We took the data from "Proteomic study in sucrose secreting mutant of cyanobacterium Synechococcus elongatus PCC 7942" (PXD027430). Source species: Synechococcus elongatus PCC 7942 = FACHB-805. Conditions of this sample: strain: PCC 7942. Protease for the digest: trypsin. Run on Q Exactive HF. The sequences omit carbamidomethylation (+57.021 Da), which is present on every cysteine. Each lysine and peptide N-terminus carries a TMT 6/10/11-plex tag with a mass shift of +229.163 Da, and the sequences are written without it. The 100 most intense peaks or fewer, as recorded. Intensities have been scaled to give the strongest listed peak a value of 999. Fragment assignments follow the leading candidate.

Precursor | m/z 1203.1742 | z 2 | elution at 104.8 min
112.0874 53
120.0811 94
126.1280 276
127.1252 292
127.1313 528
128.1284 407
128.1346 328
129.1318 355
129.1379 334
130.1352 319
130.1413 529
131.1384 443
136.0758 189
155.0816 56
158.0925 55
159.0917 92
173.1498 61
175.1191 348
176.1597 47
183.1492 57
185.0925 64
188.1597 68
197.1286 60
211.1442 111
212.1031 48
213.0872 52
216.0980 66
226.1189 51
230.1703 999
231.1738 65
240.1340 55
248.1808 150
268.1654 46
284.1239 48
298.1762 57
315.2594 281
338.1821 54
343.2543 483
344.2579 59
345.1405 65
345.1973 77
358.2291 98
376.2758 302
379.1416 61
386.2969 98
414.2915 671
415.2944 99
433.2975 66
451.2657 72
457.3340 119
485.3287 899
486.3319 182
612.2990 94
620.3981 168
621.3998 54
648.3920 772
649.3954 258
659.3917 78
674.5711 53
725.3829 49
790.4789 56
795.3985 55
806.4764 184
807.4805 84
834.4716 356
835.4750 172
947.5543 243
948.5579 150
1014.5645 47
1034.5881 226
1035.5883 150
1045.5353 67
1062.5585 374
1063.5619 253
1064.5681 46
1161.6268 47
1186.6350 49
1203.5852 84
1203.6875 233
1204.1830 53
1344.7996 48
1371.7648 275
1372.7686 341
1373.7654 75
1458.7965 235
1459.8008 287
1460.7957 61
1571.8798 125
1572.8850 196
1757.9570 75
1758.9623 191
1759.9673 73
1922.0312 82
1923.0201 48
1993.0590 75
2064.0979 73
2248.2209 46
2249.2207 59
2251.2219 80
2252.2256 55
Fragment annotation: 175.1191 (y1) | 338.1821 (y2) | 451.2657 (y3) | 795.3985 (y6) | 1062.5585 (y9) | 1161.6268 (y10) | 1371.7648 (y12) | 1458.7965 (y13) | 1571.8798 (y14) | 1757.9570 (y15) | 343.2543 (b1) | 414.2915 (b2) | 485.3287 (b3) | 648.3920 (b4) | 834.4716 (b5) | 947.5543 (b6) | 1034.5881 (b7) | 158.0925 (y1-NH3) | 1045.5353 (y9-NH3) | 315.2594 (a1) | 386.2969 (a2) | 457.3340 (a3) | 620.3981 (a4) | 806.4764 (a5) | 155.0816 (internal PG) | 183.1492 (internal PL-CO) | 185.0925 (internal SP) | 197.1286 (internal VP) | 211.1442 (internal PL) | 216.0980 (internal SQ) | 268.1654 (internal PGI) | 298.1762 (internal LSP) | 345.1405 (internal SQE) | 612.2990 (internal PGISQE) | 112.0874 (immonium R-NH3) | 136.0758 (immonium Y) | 159.0917 (immonium W) | 230.1703 (tag ion) | 126.1280 (tag reporter) | 127.1252 (tag reporter) | 127.1313 (tag reporter) | 128.1284 (tag reporter) | 128.1346 (tag reporter) | 129.1318 (tag reporter) | 129.1379 (tag reporter) | 130.1352 (tag reporter) | 130.1413 (tag reporter) | 131.1384 (tag reporter) | 231.1738 (tag ion isotope) | 344.2579 (b1 isotope) | 415.2944 (b2 isotope) | 486.3319 (b3 isotope) | 621.3998 (a4 isotope) | 649.3954 (b4 isotope) | 807.4805 (a5 isotope) | 835.4750 (b5 isotope) | 948.5579 (b6 isotope) | 1035.5883 (b7 isotope) | 1063.5619 (y9 isotope) | 1064.5681 (y9 2nd isotope) | 1372.7686 (y12 isotope) | 1373.7654 (y12 2nd isotope) | 1459.8008 (y13 isotope) | 1460.7957 (y13 2nd isotope) | 1572.8850 (y14 isotope)
Ranked matches:
1. LAAYWLSPLVPGISQEIYR	high
Modifications: only the fixed ones
Molecular formula: C112[13C]4H178N25[15N]O29
Intensity explained: 84%
Bonds covered: 13 of 18
Protein: Methionine--tRNA ligase (metG, Q31P47)
Protein positions: 457-475
Organism: Synechococcus elongatus
Neutral mass: 2404.334 Da